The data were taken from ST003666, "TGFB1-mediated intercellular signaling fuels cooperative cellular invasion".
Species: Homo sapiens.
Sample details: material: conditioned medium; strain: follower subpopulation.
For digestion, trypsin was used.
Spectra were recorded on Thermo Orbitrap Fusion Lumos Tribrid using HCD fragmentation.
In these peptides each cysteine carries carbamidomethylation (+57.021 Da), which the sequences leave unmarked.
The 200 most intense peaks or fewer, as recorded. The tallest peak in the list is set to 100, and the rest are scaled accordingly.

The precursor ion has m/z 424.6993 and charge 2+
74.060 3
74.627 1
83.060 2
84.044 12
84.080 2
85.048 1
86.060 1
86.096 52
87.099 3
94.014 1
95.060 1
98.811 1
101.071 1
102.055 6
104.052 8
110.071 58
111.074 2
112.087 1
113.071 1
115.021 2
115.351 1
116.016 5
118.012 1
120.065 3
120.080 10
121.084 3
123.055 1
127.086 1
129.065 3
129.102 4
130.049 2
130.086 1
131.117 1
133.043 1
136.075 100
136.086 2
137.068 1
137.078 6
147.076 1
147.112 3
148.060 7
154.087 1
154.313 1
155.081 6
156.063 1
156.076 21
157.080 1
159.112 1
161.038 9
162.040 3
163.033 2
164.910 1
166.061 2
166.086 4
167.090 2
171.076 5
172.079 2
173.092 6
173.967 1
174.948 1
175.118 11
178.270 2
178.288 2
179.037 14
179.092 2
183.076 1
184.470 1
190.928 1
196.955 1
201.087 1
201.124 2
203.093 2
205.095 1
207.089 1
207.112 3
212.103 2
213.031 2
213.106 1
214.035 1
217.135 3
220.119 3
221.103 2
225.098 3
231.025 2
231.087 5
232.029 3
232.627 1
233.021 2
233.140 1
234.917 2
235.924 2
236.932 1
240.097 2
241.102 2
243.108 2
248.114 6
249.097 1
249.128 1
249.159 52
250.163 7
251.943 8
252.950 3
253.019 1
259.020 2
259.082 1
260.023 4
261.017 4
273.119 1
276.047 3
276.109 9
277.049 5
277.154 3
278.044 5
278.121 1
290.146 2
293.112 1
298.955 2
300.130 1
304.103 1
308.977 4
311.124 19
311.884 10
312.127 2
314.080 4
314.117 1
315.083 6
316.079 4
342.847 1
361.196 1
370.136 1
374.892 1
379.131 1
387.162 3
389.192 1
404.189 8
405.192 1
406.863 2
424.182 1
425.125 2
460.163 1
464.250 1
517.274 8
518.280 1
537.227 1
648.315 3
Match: EAMLNDR
Confidence: 65%
Also possible: anything else 35%
Precursor neutral mass: 847.384 Da
Fragment annotation:
* 84.044 = imm. E-H2O
* 85.048 = imm. E-H2O isotope
* 86.096 = imm. L/I
* 87.099 = imm. L/I isotope
* 102.055 = a1
* 104.052 = imm. M
* 112.087 = imm. R-NH3
* 173.092 = a2
* 175.118 = y1
* 183.076 = b2-H2O
* 201.087 = b2
* 273.119 = y2-NH3
* 290.146 = y2
* 314.117 = b3-H2O
* 387.162 = y3-NH3
* 404.189 = y3
* 405.192 = y3 isotope
* 517.274 = y4
* 518.280 = y4 isotope
* 648.315 = y5